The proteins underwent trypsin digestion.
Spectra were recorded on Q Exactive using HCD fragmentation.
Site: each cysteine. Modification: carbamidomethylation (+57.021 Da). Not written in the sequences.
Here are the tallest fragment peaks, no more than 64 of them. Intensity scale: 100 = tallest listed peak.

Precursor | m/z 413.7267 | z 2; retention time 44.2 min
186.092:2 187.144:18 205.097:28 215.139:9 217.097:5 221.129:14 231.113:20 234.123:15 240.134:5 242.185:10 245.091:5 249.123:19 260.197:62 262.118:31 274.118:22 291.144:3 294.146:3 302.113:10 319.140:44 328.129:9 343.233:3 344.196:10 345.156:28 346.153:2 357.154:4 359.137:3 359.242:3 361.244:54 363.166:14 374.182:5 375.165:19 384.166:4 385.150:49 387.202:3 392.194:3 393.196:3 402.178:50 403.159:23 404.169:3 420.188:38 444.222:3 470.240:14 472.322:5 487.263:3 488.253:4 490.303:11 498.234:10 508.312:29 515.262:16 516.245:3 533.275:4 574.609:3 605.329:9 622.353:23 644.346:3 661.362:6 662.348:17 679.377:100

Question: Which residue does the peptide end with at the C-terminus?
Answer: Lysine (K).

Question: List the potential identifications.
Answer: FGNFTLK
Confidence: 0.99

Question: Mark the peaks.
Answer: 679.377: y6, 260.197: y2, 361.244: y3, 319.140: b3, 420.188: internal GNFT, 262.118: internal NF, 508.312: y4, 205.097: b2, 345.156: internal NFT-H2O, 622.353: y5, 231.113: internal FT-H2O, 249.123: internal FT, 187.144: internal TL-CO, 662.348: y6-NH3, 234.123: internal NF-CO, 363.166: internal NFT, 221.129: internal FT-CO, 490.303: y4-H2O, 302.113: b3-NH3, 242.185: y2-H2O, 605.329: y5-NH3, 215.139: internal TL, 661.362: y6-H2O, 291.144: a3, 343.233: y3-H2O

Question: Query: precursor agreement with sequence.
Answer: A theoretical m/z of 413.7265 puts the error at +0.4 ppm.